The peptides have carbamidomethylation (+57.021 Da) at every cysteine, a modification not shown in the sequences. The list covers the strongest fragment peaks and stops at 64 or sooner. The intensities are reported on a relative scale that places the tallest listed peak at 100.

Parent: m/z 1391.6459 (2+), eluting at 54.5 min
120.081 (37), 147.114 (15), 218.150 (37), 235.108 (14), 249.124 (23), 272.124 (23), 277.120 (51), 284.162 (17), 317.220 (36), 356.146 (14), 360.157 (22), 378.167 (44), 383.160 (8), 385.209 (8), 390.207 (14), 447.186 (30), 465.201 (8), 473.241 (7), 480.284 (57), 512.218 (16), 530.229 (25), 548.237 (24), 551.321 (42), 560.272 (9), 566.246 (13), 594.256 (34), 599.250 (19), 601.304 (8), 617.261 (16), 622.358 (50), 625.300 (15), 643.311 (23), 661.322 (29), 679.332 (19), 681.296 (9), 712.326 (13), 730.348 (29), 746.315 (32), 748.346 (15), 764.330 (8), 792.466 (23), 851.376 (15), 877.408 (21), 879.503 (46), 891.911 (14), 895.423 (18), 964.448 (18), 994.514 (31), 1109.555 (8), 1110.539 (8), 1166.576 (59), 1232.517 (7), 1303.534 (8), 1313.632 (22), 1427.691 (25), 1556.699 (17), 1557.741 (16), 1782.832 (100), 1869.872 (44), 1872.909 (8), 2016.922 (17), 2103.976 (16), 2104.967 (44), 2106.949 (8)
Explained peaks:
mz,ion
1782.832,y17
1166.576,y12
480.284,y4
277.120,b2
622.358,y6
879.503,y9
1869.872,y18
378.167,b3
551.321,y5
120.081,imm(F)
218.150,y2
317.220,y3
994.514,y10
447.186,b4-H2O
661.322,b6-H2O
1427.691,y14
548.237,b5-H2O
792.466,y8
249.124,a2
360.157,b3-H2O
1313.632,y13
679.332,b6
895.423,b8-H2O
2016.922,y19
617.261,internal PEENF
2103.976,y20
748.346,b7-H2O
147.114,y1
356.146,internal PEE
235.108,internal SF
891.911,y17++
566.246,b5
465.201,b4
1109.555,y11
First choice: FETSTLSFSPEENFGDDSGLAAYVAK - 99%
PTMs: none
Monoisotopic mass: 2781.2657 Da
Precursor mass error: +4.1 ppm
Protein: 2-Hydroxyacid oxidase 1 (HAO1, Q9UJM8)
Residues: 186-211
Species: Homo sapiens
Measured neutral mass: 2781.277 Da
Residues whose order the peaks leave open: F1-E2, P10-E12, G19-L20

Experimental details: The origin of the sample is Homo sapiens. Fragmentation method: HCD.